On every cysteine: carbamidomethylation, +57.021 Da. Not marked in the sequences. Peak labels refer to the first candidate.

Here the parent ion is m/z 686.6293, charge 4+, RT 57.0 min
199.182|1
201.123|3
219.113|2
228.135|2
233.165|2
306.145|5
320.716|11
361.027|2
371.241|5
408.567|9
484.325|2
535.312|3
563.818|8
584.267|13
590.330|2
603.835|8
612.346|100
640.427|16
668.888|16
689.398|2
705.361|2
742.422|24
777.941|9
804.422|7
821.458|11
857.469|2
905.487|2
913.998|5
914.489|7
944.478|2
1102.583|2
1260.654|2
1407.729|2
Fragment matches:
mz,ion
371.241,y3
640.427,y5
320.716,y5 2+
535.312,y9 2+
563.818,y10 2+
612.346,y11 2+
408.567,y11 3+
668.888,y12 2+
742.422,y13 2+
777.941,y14 2+
821.458,y15 2+
913.998,y18 2+
590.330,b6
689.398,b7
804.422,b8
1102.583,b12
1260.654,b14
1407.729,b15
603.835,y11-NH3 2+
905.487,y18-NH3 2+
201.123,int. TV
219.113,int. AF
228.135,int. QV
306.145,int. GFT
584.267,int. PGSQVD
Rank 1: VKGGFTVDLGGASAFLPGSQVDIRPVR
Assignment confidence: almost certain
Share of listed intensity explained: 93%
Cleavages seen: 13 of 26
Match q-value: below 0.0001
Protein: 30S ribosomal protein S1 (CCNA_03702, A0A0H3CCW5)
Species: Caulobacter vibrioides
Observed mass: 2742.488 Da
Order not fixed by the main ion series: V1-T6, G10-A12, S19-D22, I23-R24, P25-R27

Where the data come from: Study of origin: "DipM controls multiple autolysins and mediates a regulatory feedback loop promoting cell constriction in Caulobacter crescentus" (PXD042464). Organism of origin: Caulobacter vibrioides. Sample details: strain: NA1000 derivative; material: cells; extract: anti-FLAG co-immunoprecipitation after formaldehyde crosslinking. The protein sample was treated with trypsin for digestion. The fragmentation method was HCD, and the measurements were made on Q Exactive Plus.